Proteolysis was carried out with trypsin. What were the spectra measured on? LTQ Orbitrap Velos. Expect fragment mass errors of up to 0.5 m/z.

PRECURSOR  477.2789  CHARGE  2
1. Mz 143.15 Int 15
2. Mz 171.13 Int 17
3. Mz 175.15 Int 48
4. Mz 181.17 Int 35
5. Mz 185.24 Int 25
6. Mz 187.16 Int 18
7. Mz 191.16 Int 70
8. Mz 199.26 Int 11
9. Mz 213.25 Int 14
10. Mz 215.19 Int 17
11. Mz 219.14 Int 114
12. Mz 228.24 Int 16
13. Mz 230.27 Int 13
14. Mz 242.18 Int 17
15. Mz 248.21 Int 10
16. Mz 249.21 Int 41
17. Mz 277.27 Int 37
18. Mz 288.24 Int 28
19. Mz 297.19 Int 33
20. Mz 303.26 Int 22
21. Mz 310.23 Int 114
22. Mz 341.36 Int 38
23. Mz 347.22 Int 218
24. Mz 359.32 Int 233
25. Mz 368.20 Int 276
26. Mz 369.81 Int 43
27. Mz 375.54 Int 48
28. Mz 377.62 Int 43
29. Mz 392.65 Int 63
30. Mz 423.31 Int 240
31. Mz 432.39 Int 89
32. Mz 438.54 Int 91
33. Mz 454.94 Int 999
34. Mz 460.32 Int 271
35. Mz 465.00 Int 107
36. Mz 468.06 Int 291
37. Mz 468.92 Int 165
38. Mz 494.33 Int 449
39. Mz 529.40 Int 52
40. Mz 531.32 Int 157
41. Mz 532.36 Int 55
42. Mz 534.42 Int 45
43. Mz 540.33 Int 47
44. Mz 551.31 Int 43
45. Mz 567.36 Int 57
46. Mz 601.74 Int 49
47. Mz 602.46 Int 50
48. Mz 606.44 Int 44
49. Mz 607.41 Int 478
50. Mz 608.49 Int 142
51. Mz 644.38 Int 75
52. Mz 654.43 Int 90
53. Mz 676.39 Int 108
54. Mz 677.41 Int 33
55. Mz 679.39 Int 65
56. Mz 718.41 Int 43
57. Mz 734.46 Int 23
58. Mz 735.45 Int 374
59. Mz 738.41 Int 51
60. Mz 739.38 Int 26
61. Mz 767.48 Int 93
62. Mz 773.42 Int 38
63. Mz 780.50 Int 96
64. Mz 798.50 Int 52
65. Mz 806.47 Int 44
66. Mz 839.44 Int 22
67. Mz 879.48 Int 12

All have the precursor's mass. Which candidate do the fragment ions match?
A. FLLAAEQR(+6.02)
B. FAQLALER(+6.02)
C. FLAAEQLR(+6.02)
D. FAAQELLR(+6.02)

Answer: B

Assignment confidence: 99%
Matched peaks: y1 (181.17), a2 (191.16), b2 (219.14), y2 (310.23), b3 (347.22), y6-H2O++ (359.32), y6++ (368.20), y3 (423.31), b4 (460.32), precursor-H2O++ (468.06), y4 (494.33), b5 (531.32), b5 isotope (532.36), y5 (607.41), y5 isotope (608.49), b6 (644.38), y6-NH3 (718.41), y6 (735.45), b7 (773.42), y7 (806.47)